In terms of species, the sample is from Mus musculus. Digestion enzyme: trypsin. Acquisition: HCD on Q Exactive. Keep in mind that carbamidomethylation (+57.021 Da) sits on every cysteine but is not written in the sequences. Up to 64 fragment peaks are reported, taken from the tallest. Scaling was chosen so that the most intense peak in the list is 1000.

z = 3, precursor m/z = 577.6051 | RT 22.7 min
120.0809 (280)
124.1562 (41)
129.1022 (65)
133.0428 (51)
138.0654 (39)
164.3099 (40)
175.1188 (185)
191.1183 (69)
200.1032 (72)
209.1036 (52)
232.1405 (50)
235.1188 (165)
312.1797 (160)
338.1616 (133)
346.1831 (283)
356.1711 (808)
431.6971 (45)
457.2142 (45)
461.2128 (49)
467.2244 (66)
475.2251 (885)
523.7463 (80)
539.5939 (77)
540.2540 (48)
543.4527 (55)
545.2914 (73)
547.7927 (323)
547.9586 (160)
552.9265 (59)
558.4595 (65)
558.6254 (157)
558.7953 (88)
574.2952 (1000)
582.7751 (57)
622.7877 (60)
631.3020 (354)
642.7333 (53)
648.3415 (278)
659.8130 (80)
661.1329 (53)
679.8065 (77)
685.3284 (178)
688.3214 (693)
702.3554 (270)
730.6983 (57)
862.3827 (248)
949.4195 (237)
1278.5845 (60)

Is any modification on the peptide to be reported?
Yes, record a diglycine remnant of ubiquitin on K6.

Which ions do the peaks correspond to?
175.1188 -> y1; 232.1405 -> y2; 346.1831 -> y3; 475.2251 -> y4; 574.2952 -> y5; 702.3554 -> y6; 862.3827 -> y7; 431.6971 -> y7^2; 949.4195 -> y8; 1278.5845 -> y10; 688.3214 -> y11^2; 356.1711 -> b3; 540.2540 -> b5; 457.2142 -> y4-H2O; 685.3284 -> y6-NH3; 679.8065 -> y11-NH3^2; 338.1616 -> b3-H2O; 191.1183 -> a2; 209.1036 -> internal-AH; 235.1188 -> internal-HP; 120.0809 -> F immonium; 133.0428 -> C(cam) immonium

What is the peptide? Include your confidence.
FAHPSK(gg)SCQVENGR
Confidence: firm

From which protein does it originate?
Muscleblind-like protein 1 (Mbnl1, Q9JKP5), residues 36 to 49.